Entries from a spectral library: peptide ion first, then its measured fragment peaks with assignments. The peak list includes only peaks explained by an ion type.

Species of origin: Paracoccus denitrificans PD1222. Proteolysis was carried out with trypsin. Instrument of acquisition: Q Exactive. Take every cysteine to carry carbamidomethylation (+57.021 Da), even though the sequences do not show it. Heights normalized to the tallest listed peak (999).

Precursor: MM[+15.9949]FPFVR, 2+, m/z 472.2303
[70.066, 151] [immonium P]
[72.082, 155] [immonium V]
[104.053, 811] [immonium M]
[120.081, 308] [immonium F]
[158.092, 33] [y1-NH3]
[175.119, 321] [y1]
[215.085, 346] [b2-CH4SO]
[217.134, 48] [int. FP-CO]
[245.129, 117] [int. FP]
[257.161, 35] [y2-NH3]
[259.657, 97] [y4++]
[267.116, 120] [int. M[+15.9949]F-CO]
[274.190, 54] [y2]
[279.083, 530] [b2]
[295.112, 29] [int. M[+15.9949]F]
[333.192, 18] [y5++]
[344.198, 49] [int. PFV]
[362.153, 109] [b3-CH4SO]
[392.198, 17] [int. FPF]
[404.230, 14] [y3-NH3]
[421.255, 67] [y3]
[426.151, 56] [b3]
[440.232, 95] [precursor-CH4SO++]
[501.282, 71] [y4-NH3]
[518.309, 991] [y4]
[648.353, 71] [y5-NH3]
[665.378, 999] [y5]
[748.415, 151] [y6-CH4SO]
[812.416, 127] [y6]
Conf.: very strong, 98%

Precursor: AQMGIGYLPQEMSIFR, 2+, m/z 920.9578
[136.076, 33] [immonium Y]
[143.118, 27] [int. GI-CO]
[171.113, 26] [int. GI]
[175.119, 69] [y1]
[183.077, 116] [b2-NH3]
[189.070, 64] [int. MG]
[200.103, 410] [b2]
[260.107, 30] [int. QM]
[302.154, 73] [int. MGI]
[317.127, 28] [int. QMG]
[322.188, 39] [y2]
[331.144, 45] [b3]
[334.176, 30] [int. IGY]
[355.161, 34] [int. PQE]
[371.138, 91] [b4-NH3]
[388.165, 126] [b4]
[391.198, 34] [int. GIGY]
[522.306, 56] [y4]
[635.333, 26] [y5-H2O]
[653.346, 69] [y5]
[703.326, 29] [b7-H2O]
[721.336, 45] [b7]
[782.389, 43] [y6]
[990.478, 27] [y8-NH3]
[1007.499, 999] [y8]
[1120.584, 333] [y9]
[1283.646, 171] [y10]
[1340.670, 773] [y11]
[1453.743, 88] [y12]
[1510.775, 188] [y13]
[1641.818, 150] [y14]
Conf.: very strong, 99%

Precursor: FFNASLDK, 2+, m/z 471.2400
[84.082, 30] [immonium K-NH3]
[86.097, 67] [immonium L/I]
[87.056, 22] [immonium N]
[88.040, 12] [immonium D]
[120.081, 999] [immonium F]
[129.103, 50] [y1-H2O]
[130.087, 17] [y1-NH3]
[147.113, 46] [y1]
[158.093, 15] [int. NA-CO]
[186.088, 56] [int. NA]
[244.130, 11] [y2-H2O]
[255.109, 34] [int. NAS-H2O]
[262.117, 13] [int. FN]
[262.141, 64] [y2]
[267.149, 277] [y5++]
[273.119, 16] [int. NAS]
[295.145, 35] [b2]
[375.224, 37] [y3]
[462.256, 56] [y4]
[533.293, 47] [y5]
[630.310, 33] [y6-NH3]
[647.337, 170] [y6]
[777.382, 11] [y7-NH3]
[794.404, 68] [y7]
Conf.: very strong, 99%

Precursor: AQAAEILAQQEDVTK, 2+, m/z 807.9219
[129.103, 56] [y1-H2O]
[143.082, 114] [int. AA]
[147.113, 72] [y1]
[183.077, 300] [b2-NH3]
[200.103, 999] [b2]
[201.087, 79] [int. AE]
[248.161, 201] [y2]
[254.114, 73] [b3-NH3]
[258.107, 177] [int. QE]
[271.140, 682] [b3]
[272.123, 278] [int. AAE]
[313.188, 70] [int. LAQ]
[314.173, 84] [int. AEI]
[325.151, 84] [b4-NH3]
[342.177, 186] [b4]
[347.229, 93] [y3]
[385.208, 164] [int. AAEI]
[400.182, 77] [int. QAAE]
[453.209, 55] [b5-H2O]
[462.258, 126] [y4]
[471.221, 212] [b5]
[567.281, 67] [b6-NH3]
[584.304, 178] [b6]
[591.299, 124] [y5]
[697.390, 65] [b7]
[702.330, 74] [y6-NH3]
[719.358, 153] [y6]
[829.405, 81] [y7-H2O]
[830.391, 146] [y7-NH3]
[847.417, 207] [y7]
[918.453, 724] [y8]
[1031.538, 711] [y9]
[1144.622, 349] [y10]
[1273.671, 260] [y11]
[1344.696, 219] [y12]
[1415.743, 288] [y13]
Conf.: very strong, 99%

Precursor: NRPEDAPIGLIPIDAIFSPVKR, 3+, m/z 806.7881
[171.113, 10] [int. IG]
[175.119, 92] [y1]
[183.149, 191] [int. PI-CO]
[199.180, 47] [int. LI-CO]
[211.143, 76] [int. PI]
[227.176, 43] [int. LI]
[268.167, 38] [int. PIG]
[271.151, 26] [b2]
[284.198, 15] [int. IGL]
[300.157, 11] [int. IDA]
[326.171, 143] [int. PID]
[342.160, 10] [b6++]
[390.686, 95] [b7++]
[397.209, 153] [int. DAPI]
[447.227, 34] [b8++]
[475.739, 246] [b9++]
[499.335, 77] [y4]
[510.293, 59] [int. PIDAI]
[516.797, 29] [y9++]
[532.281, 155] [b10++]
[573.338, 16] [y10++]
[586.367, 114] [y5]
[588.824, 14] [b11++]
[612.275, 90] [b5]
[621.864, 335] [y11++]
[678.407, 35] [y12++]
[683.311, 143] [b6]
[733.436, 288] [y6]
[846.521, 108] [y7]
[893.449, 42] [b8]
[917.558, 159] [y8]
[950.468, 448] [b9]
[1015.559, 157] [y9-NH3]
[1032.585, 236] [y9]
[1035.566, 87] [a10]
[1046.523, 14] [b10-NH3]
[1063.554, 550] [b10]
[1145.671, 86] [y10]
[1148.642, 180] [a11]
[1176.638, 456] [b11]
[1225.699, 38] [y11-NH3]
[1242.721, 999] [y11]
[1355.811, 29] [y12]
Conf.: very strong, 99%